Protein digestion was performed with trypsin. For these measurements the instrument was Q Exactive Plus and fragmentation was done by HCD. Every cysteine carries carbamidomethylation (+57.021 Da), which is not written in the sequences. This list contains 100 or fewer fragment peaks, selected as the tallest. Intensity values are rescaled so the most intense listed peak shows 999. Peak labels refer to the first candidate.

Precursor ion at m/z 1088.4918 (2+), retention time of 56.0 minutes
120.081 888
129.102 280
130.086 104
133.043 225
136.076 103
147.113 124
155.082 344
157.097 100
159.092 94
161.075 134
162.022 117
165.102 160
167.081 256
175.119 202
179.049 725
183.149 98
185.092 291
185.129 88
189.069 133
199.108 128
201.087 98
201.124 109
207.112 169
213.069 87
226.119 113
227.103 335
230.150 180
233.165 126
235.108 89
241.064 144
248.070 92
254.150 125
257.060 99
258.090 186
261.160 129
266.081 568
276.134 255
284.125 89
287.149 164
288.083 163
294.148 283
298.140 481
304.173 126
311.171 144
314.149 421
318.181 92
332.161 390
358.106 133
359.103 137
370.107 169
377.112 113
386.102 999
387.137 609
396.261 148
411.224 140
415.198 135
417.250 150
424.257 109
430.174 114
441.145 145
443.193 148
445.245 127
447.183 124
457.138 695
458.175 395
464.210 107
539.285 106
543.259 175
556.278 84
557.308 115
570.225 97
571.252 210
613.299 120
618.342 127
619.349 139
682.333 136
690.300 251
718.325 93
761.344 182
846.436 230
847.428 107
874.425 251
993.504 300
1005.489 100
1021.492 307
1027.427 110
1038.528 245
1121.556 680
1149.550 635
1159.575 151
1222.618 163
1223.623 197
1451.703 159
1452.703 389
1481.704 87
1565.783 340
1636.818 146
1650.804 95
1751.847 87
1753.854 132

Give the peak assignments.
y1 +C = 179.049; y2 +S = 266.081; y9 = 1027.427; b2 +FR = 304.173; b3 +C = 464.210; b5 +PE = 690.300; b6 +A = 761.344; b7 +L = 874.425; b8 +F = 1021.492; b9 +Q = 1149.550; b14 = 1650.804; y2-H2O = 248.070; y3-H2O = 377.112; b2-NH3 = 287.149; b3-NH3 = 447.183; b4-H2O = 543.259; a8 = 993.504; a9 = 1121.556; int(PEA) = 298.140; int(PSF-H2O) = 314.149; int(FLG) = 318.181; int(PSF) = 332.161; int(PEAL) = 411.224; int(PSFL) = 445.245; Imm-F = 120.081; Imm-C(cam) = 133.043

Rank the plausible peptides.
1) FRCPEALFQPSFLGMESC - 99%